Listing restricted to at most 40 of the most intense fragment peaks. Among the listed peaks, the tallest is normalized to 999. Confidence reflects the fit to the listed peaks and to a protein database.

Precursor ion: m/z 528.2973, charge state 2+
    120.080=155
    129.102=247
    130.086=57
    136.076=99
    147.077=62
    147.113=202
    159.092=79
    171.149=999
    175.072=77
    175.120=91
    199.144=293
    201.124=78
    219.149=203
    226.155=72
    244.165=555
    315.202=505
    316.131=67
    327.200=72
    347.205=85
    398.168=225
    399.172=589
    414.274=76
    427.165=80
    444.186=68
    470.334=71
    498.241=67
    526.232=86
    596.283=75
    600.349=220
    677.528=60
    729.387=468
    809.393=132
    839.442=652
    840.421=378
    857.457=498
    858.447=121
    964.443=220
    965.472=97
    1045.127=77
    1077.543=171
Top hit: VVQEWVAPK (99%)
Mods: none | Elemental formula: C50H78N12O13 | Bonds covered: 7 of 8 | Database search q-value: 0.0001 | Observed mass: 1054.580 Da
Assignments: y1-H2O 129.102; y1-NH3 130.086; y1 147.113; W immonium 159.092; a2 171.149; b2 199.144; y2-H2O 226.155; y2 244.165; y3 315.202; internal EW 316.131; b3 327.200; y4 414.274; internal QEW 444.186; y5 600.349; y6 729.387; y7-H2O 839.442; y7-NH3 840.421; y7 857.457

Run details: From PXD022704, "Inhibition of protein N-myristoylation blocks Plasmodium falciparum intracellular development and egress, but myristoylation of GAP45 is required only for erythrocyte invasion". Sample origin: Plasmodium falciparum 3D7. Saponin-lysed parasites; YnMyr-labelled proteins clicked to AzTB biotin, neutravidin-enriched, reduced, alkylated, on-bead trypsin digested, StageTip desalted; nanoLC C18 50 cm, Q Exactive DDA HCD, label-free quantification. Experimental condition: strain: 3D7; material: schizont-stage parasites (saponin-lysed infected erythrocytes); treatment: vehicle (DMSO); time: 11 hours labelling, 34 to 45 hours post-invasion; medium: RPMI 1640 with Albumax II; extract: YnMyr-labelled proteins, neutravidin enriched. The protein sample was treated with trypsin for digestion. Acquisition was done on Q Exactive.